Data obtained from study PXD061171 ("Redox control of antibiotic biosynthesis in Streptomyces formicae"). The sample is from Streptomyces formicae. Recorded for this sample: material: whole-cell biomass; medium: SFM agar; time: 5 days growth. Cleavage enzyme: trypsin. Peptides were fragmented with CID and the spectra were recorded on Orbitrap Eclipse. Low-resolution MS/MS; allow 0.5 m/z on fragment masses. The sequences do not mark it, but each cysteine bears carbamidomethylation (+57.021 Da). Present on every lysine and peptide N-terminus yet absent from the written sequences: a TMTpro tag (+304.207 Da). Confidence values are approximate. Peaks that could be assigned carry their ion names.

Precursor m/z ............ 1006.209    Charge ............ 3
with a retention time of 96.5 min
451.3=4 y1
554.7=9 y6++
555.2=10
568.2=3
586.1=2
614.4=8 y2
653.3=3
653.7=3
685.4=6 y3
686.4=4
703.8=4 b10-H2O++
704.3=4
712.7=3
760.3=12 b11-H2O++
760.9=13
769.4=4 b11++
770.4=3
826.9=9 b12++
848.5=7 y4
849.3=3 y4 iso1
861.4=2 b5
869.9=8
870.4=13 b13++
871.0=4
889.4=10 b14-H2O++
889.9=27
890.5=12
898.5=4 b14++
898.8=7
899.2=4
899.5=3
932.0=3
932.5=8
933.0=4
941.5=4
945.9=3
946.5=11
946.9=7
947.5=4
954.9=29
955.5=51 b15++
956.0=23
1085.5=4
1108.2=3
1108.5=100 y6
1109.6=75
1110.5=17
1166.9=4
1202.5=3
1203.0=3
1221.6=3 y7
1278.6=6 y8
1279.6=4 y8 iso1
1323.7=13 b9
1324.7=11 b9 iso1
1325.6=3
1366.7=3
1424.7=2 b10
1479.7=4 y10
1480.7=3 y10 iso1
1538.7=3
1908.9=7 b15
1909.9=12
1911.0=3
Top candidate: VVDENTFTITLNSGIPYYAYK
Posterior probability: 0.99
Formula: C128[13C]14H216N26[15N]4O41
Bonds covered: 12 of 20
Protein: Dipeptide-binding ABC transporter, periplasmic substrate-binding component (KY5_5211, A0A291QEU3)